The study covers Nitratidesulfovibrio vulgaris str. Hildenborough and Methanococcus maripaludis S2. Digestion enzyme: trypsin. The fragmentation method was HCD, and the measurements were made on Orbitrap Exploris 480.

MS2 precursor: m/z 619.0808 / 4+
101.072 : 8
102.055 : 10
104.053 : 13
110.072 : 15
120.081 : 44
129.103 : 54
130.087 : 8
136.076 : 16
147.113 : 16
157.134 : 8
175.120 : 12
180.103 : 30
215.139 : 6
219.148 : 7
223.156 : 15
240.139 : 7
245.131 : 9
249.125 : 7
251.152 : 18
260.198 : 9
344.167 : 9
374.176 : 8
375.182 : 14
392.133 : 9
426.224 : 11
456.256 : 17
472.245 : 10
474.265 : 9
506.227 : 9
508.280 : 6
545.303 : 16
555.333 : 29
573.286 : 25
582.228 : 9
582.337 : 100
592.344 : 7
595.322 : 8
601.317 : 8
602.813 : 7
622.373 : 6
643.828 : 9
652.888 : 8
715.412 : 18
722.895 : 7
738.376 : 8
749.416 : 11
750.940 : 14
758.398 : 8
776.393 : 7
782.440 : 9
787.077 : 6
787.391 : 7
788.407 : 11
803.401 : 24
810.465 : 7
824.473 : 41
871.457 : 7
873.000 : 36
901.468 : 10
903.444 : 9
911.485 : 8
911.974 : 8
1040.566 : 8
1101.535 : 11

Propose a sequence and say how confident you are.
RGELVLNEYLKEIEDVFNHR
Confidence: high
Alternatives: nothing close

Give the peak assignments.
102.055 imm E
110.072 imm H
120.081 imm F
136.076 imm Y
175.120 y1
426.224 y3
456.256 b4
555.333 b5
573.286 y4
601.317 b15(3+)
643.828 y10(2+)
722.895 b12(2+)
782.440 b7
787.391 y6
901.468 b15(2+)
903.444 y14(2+)
911.485 b8

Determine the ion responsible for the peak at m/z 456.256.
Identity of m/z 456.256: b4 - the first 4 residues (RGEL), charge 1+.

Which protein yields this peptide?
O-phosphoseryl-tRNA(Sec) selenium transferase (spcS, Q6LZM9, Methanococcus maripaludis), residues 17 to 36.

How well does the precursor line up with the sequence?
The expected m/z is 619.0763, making the error +7.3 ppm.

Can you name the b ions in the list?
b4, b5, b7, b8, b12 and b15.